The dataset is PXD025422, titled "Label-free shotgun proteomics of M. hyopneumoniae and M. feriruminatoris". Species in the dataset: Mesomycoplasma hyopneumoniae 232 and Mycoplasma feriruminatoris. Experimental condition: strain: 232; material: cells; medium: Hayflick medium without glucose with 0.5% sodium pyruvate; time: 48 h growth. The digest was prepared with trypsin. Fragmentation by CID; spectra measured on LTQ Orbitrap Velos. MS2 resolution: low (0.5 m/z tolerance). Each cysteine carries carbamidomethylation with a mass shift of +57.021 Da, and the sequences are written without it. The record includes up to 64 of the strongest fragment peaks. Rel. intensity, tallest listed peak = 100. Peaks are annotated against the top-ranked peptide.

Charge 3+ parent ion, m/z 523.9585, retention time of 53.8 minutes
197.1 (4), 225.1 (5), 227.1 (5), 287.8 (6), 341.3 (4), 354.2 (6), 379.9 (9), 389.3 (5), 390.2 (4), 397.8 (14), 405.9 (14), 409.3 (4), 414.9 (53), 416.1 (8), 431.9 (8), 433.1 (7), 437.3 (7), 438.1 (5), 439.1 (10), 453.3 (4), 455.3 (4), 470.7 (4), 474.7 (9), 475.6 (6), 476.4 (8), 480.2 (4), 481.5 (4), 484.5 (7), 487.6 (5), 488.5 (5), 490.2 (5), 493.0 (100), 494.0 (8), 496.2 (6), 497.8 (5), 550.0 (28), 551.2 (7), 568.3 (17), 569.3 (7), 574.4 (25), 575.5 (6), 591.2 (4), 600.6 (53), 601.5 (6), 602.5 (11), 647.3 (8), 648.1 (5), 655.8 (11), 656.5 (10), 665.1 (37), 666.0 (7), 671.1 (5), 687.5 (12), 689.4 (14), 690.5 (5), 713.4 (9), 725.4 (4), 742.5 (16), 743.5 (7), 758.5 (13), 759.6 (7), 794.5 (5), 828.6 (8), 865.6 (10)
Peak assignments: 354.2 b3-NH3 | 379.9 y7++ | 397.8 b7-H2O++ | 493.0 y9++ | 550.0 y10++ | 568.3 b5-H2O | 574.4 y5 | 575.5 y5 isotope | 600.6 y11++ | 665.1 y12++ | 687.5 y6 | 689.4 b13-H2O++ | 758.5 y7 | 759.6 y7 isotope
Proposed sequence: QLETNPEAIASIKR (prob. 99%)
Molecular formula: C67H116N20O23 | Theoretical neutral mass: 1568.8522 Da | Precursor error: +0.9 ppm | Matched intensity: 47% | From protein: Chaperone protein DnaK (dnaK, Q49539) | Protein positions: 58-71 | Taxon: Mesomycoplasma hyopneumoniae | Order not shown by the fragments: Q1-L2, P6-E7, A10-R14